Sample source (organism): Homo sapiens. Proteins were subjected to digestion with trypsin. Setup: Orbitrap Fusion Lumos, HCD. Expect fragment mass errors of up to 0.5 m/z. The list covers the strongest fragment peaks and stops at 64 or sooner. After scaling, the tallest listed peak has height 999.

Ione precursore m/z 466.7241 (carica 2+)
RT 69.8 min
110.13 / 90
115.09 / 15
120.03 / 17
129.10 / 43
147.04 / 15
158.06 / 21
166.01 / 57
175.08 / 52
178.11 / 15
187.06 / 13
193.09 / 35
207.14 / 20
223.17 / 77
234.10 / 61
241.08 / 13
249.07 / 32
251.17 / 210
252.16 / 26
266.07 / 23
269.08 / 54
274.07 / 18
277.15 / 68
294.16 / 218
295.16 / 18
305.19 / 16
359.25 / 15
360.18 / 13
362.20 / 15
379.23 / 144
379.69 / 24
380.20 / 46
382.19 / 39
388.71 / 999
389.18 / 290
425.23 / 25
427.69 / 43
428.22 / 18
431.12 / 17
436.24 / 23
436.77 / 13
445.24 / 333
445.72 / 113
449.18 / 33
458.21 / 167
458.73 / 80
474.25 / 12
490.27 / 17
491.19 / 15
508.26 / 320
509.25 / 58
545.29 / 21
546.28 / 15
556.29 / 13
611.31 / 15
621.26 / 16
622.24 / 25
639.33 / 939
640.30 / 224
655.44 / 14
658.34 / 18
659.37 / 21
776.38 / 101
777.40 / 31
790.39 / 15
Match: [Carbamyl]-LHMEGFR
Certainty: 90%
Theoretical neutral mass: 931.4334 Da | Precursor error: +0.2 ppm | Matched intensity: 60% | Protein: Protein lin-28 homolog A (LIN28A, Q9H9Z2) | Organism: Homo sapiens | Precursor neutral mass: 931.434 Da | Residues the ladder does not order: G5-F6
Ion assignments:
m/z 110.13: imm H
m/z 129.10: a1
m/z 158.06: y1-NH3
m/z 175.08: y1
m/z 277.15: b2-NH3
m/z 294.16: b2
m/z 379.23: y3
m/z 388.71: y6++
m/z 425.23: b3
m/z 508.26: y4
m/z 509.25: y4 13C
m/z 622.24: y5-NH3
m/z 639.33: y5
m/z 640.30: y5 13C
m/z 776.38: y6
m/z 777.40: y6 13C